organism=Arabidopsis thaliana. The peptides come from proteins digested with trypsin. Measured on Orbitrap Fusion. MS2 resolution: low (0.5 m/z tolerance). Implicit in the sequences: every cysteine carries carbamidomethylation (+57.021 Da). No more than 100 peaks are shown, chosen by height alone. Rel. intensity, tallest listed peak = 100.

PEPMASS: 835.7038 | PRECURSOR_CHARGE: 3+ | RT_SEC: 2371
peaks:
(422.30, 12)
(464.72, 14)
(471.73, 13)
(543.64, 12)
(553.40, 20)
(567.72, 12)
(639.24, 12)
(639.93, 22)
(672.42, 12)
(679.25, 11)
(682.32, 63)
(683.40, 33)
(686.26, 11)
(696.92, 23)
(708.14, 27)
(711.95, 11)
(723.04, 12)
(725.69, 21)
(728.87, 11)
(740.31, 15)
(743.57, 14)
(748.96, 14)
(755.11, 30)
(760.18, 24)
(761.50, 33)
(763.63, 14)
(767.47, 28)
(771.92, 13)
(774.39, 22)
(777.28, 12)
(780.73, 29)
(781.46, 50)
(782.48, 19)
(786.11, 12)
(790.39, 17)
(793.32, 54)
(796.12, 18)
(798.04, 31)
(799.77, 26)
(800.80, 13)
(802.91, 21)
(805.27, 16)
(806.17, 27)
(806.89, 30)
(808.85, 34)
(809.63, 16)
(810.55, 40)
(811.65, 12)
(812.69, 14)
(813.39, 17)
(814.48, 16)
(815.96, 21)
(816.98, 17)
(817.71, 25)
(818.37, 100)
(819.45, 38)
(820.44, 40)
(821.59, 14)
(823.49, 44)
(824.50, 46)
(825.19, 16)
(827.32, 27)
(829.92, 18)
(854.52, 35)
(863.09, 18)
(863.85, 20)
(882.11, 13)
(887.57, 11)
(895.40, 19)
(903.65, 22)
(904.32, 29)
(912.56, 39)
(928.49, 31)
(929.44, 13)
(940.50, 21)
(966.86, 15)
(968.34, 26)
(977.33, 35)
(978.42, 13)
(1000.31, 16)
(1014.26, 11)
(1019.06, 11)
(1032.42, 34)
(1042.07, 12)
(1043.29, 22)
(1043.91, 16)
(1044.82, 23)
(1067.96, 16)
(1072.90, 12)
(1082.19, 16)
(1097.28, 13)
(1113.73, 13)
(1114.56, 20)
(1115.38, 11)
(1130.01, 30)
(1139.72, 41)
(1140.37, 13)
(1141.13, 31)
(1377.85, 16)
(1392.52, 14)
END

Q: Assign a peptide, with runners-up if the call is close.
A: {"EVDQNNDGKIDYGEFVEMM[Oxidation]QK": 0.90, "EVDQNNDGKIDYGEFVEM[Oxidation]MQK": 0.10}

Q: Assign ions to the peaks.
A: [(422.30, "y3"), (553.40, "y4"), (639.24, "y10++"), (682.32, "y5"), (683.40, "y5 iso1"), (781.46, "y6"), (782.48, "y6 iso1"), (817.71, "y13++"), (829.92, "precursor-H2O+++"), (863.09, "b15++"), (903.65, "y15++ or b16-H2O++"), (912.56, "b16++"), (928.49, "y7"), (929.44, "y7 iso1"), (977.33, "b17++"), (1114.56, "y9"), (1115.38, "y9 iso1"), (1392.52, "y11")]

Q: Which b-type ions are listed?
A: b15, b16 and b17.

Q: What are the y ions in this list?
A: y3, y4, y5, y6, y7, y9, y10, y11 and y13.

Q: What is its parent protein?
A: Calcium-dependent protein kinase 5 (CPK5, Q38871), residues 515 to 535 (other genes whose proteins hold it: 2).

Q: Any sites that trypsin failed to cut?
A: Missed cleavage count: 1; located after K9.